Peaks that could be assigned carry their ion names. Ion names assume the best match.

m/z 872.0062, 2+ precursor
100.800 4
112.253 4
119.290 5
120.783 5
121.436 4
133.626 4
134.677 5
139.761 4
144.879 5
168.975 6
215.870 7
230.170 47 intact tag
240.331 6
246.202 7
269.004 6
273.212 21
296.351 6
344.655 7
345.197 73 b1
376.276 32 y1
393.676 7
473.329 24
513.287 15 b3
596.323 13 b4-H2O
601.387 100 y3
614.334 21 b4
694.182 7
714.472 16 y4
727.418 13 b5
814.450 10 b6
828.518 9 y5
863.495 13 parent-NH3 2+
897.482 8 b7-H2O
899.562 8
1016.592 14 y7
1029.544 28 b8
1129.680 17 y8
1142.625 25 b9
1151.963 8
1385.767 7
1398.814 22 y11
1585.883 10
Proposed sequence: (tmt)-DPATLSTNLPQK(tmt)
Chance of being right: 0.99
Other candidates: none found
Error: -0.1 ppm
Share of listed intensity explained: 73%
Bond coverage: 9 of 11
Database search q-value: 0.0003
From protein: Rap guanine nucleotide exchange factor 6 (RAPGEF6, A0A8C0SGK1)
Protein positions: 1208-1219
Order taken from the database: P2-A3, P10-Q11

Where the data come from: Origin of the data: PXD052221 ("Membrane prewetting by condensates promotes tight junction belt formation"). Sample organism: Canis lupus familiaris. Conditions of this sample: strain: MDCK-II. Protease: trypsin. Instrument | Orbitrap Fusion Lumos.